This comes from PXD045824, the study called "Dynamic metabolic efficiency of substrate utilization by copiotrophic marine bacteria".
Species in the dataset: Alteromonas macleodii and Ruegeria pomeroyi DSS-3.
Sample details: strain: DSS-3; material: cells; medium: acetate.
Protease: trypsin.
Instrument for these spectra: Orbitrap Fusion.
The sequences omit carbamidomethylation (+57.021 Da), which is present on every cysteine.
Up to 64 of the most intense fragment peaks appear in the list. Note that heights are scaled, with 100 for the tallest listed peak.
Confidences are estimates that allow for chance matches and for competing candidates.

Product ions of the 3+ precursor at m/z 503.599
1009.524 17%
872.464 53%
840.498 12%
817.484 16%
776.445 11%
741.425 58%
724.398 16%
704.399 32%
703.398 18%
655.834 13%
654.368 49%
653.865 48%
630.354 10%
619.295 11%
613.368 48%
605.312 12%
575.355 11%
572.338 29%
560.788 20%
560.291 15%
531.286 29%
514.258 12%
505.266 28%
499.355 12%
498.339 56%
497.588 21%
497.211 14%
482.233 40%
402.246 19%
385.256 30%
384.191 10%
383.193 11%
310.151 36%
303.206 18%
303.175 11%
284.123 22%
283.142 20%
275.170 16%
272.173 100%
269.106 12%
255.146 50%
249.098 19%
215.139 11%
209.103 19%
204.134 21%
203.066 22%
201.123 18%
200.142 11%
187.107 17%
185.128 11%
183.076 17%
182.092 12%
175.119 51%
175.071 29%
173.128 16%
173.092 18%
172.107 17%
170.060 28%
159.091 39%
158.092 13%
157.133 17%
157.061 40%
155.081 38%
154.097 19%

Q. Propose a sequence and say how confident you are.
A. SDYFRPLVQQGAK (99%)

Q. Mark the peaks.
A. 175.071 (a2); 201.123 (y2-NH3); 203.066 (b2); 275.170 (y3); 514.258 (y5-NH3); 531.286 (y5); 572.338 (y10²⁺); 630.354 (y6); 653.865 (y11²⁺); 654.368 (y11²⁺ isotope); 840.498 (y8)
Apparently also in the isolation window: QATAQHMQDLLPR [z=3] - 175.119 (y1); 272.173 (y2); 385.256 (y3); 498.339 (y4); 613.368 (y5); 741.425 (y6); 872.464 (y7); 1009.524 (y8)